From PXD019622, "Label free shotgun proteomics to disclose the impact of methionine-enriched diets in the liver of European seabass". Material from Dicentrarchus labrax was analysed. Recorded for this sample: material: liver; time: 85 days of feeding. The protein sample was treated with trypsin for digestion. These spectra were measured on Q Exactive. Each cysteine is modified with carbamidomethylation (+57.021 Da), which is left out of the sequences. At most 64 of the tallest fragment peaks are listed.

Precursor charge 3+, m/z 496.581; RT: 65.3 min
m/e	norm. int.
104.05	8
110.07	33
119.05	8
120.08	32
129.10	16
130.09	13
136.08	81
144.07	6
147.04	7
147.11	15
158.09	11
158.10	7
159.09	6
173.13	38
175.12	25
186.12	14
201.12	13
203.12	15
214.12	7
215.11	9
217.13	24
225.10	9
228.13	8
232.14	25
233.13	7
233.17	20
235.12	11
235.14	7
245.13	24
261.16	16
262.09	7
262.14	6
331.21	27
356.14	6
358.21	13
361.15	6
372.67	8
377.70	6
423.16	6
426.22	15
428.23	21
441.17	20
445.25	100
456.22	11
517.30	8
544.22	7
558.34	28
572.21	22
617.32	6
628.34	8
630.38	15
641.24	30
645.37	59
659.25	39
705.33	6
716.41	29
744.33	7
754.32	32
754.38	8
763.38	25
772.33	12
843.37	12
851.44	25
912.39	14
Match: DTSHMSIASLNVGR
Reliability: 99%
Other possibilities: none in contention
Explained intensity: 59%
Stretches of unproven order: D1-H4
Assigned peaks: 104.05 is immonium M; 110.07 is immonium H; 158.09 is y1-NH3; 173.13 is int. SI-CO; 175.12 is y1; 186.12 is int. NV-CO; 201.12 is int. SI; 214.12 is int. NV; 215.11 is y2-NH3; 225.10 is int. SH; 228.13 is int. LN; 232.14 is y2; 331.21 is y3; 356.14 is int. SHM; 423.16 is b4-H2O; 428.23 is y4-NH3; 441.17 is b4; 445.25 is y4; 544.22 is a5; 558.34 is y5; 572.21 is b5; 628.34 is y6-NH3; 641.24 is b6-H2O; 645.37 is y6; 659.25 is b6; 716.41 is y7; 744.33 is a7; 754.32 is b7-H2O; 772.33 is b7; 843.37 is b8; 912.39 is b9-H2O